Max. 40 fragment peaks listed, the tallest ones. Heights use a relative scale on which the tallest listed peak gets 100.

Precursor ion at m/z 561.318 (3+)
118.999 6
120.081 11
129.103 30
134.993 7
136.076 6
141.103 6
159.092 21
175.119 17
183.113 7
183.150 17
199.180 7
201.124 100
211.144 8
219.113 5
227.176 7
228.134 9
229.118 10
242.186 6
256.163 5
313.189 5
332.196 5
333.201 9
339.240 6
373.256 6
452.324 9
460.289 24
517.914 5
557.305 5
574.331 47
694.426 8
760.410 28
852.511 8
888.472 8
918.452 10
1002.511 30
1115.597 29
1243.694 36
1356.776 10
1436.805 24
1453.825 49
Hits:
1. DLPLKLNQWNSVVR (0.99)
PTMs: none
Theoretical neutral mass: 1680.9311 Da
Share of listed intensity explained: 78%
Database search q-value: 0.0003
Protein match: Putative proline--tRNA ligase YHR020W (YHR020W, P38708)
Position in protein: 310-323
Protein's organism: Saccharomyces cerevisiae
Order not shown by the fragments: D1-L2
Fragment matches:
118.999 6 unknown
120.081 11 unknown
129.103 30 unknown
134.993 7 unknown
136.076 6 unknown
141.103 6 unknown
159.092 21 Imm-W
175.119 17 y1
183.113 7 unknown
183.150 17 LP-CO internal
199.180 7 unknown
201.124 100 a2
211.144 8 LP internal
219.113 5 unknown
227.176 7 unknown
228.134 9 LN internal
229.118 10 b2
242.186 6 LK internal
256.163 5 unknown
313.189 5 unknown
332.196 5 unknown
333.201 9 unknown
339.240 6 PLK internal
373.256 6 y3
452.324 9 LPLK internal
460.289 24 y4
517.914 5 unknown
557.305 5 y5-NH3
574.331 47 y5
694.426 8 PLKLNQ internal
760.410 28 y6
852.511 8 unknown
888.472 8 y7
918.452 10 unknown
1002.511 30 y8
1115.597 29 y9
1243.694 36 y10
1356.776 10 y11
1436.805 24 y12-NH3
1453.825 49 y12

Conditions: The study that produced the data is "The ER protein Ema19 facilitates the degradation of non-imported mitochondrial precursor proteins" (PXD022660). Organisms in this study: Chlamydomonas reinhardtii and Saccharomyces cerevisiae. Experimental condition: material: cell lysate; medium: full medium with 2% glucose; extract: GFP-Trap co-immunoprecipitation, on-bead tryptic digest. Protease used: trypsin. Instrument of acquisition: Q Exactive HF. Fragment peaks have been charge-reduced to 1+ wherever their charge could be determined.